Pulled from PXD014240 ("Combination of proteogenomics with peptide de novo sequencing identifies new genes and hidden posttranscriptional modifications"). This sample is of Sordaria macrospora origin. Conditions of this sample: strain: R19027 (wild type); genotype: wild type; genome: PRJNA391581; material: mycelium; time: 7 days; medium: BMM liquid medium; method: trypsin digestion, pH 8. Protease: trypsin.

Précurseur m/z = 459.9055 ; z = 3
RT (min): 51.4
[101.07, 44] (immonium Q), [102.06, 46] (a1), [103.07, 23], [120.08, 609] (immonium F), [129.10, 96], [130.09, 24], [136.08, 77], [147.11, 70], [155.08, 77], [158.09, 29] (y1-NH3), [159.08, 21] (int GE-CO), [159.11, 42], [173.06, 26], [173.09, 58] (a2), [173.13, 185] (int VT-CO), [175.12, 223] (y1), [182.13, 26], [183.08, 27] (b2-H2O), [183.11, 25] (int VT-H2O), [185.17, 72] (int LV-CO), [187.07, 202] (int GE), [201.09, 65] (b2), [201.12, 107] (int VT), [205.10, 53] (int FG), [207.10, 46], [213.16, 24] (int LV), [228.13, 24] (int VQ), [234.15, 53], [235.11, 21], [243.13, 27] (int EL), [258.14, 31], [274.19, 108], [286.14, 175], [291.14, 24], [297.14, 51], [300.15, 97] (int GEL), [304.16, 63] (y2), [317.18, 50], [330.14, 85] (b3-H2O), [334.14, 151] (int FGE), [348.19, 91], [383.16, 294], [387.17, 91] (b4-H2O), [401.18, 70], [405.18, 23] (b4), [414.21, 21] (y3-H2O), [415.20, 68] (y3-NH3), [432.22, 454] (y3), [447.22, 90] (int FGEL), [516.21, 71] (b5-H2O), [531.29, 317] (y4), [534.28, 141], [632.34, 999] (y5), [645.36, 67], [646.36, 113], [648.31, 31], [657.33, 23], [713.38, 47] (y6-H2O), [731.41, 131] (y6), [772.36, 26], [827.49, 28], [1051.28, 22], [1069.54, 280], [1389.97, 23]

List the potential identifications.
1. EAFGELVTVQER - 0.99

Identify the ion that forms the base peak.
Ion y5 is the peak at m/z 632.34: the last 5 residues (TVQER), charge 1+.